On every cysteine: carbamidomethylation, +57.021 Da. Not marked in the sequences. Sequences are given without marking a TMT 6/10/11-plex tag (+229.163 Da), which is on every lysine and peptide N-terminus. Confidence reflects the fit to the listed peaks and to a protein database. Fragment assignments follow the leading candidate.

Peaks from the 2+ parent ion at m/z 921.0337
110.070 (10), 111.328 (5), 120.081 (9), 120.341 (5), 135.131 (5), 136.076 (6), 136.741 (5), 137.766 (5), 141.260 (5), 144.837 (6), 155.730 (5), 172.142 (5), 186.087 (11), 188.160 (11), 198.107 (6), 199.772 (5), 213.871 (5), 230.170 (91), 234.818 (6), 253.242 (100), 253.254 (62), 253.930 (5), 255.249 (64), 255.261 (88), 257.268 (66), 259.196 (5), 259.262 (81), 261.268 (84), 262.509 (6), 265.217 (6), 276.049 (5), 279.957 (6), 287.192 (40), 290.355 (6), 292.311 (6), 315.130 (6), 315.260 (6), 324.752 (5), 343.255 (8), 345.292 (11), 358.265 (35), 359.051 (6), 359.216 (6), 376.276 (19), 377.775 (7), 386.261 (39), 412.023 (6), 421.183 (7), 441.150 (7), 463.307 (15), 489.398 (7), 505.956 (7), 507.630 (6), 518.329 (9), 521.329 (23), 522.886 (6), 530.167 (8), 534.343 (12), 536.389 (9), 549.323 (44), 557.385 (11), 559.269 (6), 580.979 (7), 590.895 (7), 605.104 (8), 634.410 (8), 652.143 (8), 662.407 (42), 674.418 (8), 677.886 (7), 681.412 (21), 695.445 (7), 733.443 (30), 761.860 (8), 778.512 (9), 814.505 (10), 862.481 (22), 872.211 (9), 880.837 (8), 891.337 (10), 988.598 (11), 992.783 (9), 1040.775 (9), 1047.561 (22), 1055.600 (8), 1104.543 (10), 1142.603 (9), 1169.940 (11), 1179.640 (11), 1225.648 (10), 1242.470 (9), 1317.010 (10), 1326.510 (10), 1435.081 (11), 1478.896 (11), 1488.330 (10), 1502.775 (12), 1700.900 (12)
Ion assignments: {"376.276": "y1", "463.307": "y2", "534.343": "y3", "681.412": "y4", "287.192": "b1", "386.261": "b2", "549.323": "b3", "662.407": "b4", "733.443": "b5", "862.481": "b6", "1047.561": "b8", "259.196": "a1", "358.265": "a2", "521.329": "a3", "634.410": "a4", "315.130": "internal EGQ", "120.081": "imm(F)", "136.076": "imm(Y)", "230.170": "tag ion"}
Ranked matches: {"GVYLAEGQLFASK": "99%"}
Modifications: only the fixed ones | Theoretical neutral mass: 1840.0500 Da | Mass error: +1.5 ppm | Matched intensity: 31% | Cleavages seen: 11 of 12 | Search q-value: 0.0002 | Stretches of unproven order: G7-Q8

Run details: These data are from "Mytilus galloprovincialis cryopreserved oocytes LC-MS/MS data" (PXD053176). Species of origin: Mytilus galloprovincialis. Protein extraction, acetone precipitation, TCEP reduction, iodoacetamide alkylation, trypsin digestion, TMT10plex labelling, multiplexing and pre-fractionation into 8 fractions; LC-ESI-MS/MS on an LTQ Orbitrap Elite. The sample: material: oocytes; multiplexed conditions: seawater control, DMSO 1.5 M, ethylene glycol 1.5 M, each cryoprotectant with flash freezing or monitored slow freezing; fraction: 6. Enzyme used for proteolysis: trypsin. The mass spectrometer used for acquisition was LTQ Orbitrap Elite.